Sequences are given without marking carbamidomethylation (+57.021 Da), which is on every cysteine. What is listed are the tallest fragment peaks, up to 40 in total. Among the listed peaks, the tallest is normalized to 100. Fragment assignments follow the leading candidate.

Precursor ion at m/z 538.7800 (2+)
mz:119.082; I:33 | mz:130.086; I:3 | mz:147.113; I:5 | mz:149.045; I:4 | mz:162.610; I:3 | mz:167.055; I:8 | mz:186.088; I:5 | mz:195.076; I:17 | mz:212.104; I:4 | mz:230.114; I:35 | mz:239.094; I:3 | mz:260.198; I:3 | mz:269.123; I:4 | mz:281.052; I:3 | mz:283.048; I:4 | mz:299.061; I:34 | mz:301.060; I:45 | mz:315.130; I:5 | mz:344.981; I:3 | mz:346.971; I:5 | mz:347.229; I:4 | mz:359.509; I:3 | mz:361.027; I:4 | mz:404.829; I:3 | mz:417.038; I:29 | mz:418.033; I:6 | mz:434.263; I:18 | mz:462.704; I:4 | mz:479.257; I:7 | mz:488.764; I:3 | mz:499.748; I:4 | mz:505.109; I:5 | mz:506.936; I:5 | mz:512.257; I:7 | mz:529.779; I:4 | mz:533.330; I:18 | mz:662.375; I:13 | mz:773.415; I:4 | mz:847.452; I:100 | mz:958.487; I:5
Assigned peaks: {"147.113": "y1 +K", "260.198": "y2 +L", "347.229": "y3 +S", "434.263": "y4 +S", "533.330": "y5 +V", "662.375": "y6 +Q(+0.98)", "847.452": "y8 +GQ", "230.114": "b2 +TQ", "130.086": "y1-NH3", "958.487": "y9-NH3", "479.257": "y9-H2O^2", "212.104": "b2-H2O", "269.123": "b3-H2O", "529.779": "precursor-H2O^2", "186.088": "int. QG", "315.130": "int. GQQ(+0.98)"}
Top candidate: TQGQQ(+0.98)VSSLK [0.90]
Mods: deamidation on Q5
Formula: C44H77N13O18
Source protein: Enhancer of mRNA-decapping protein 3 (EDC3, Q96F86)
Protein positions: 388-397
Precursor neutral mass: 1075.545 Da
Stretches of unproven order: T1-Q2, G3-Q4

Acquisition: Organism(s): Homo sapiens. The peptides result from digestion with trypsin. The fragmentation method was HCD.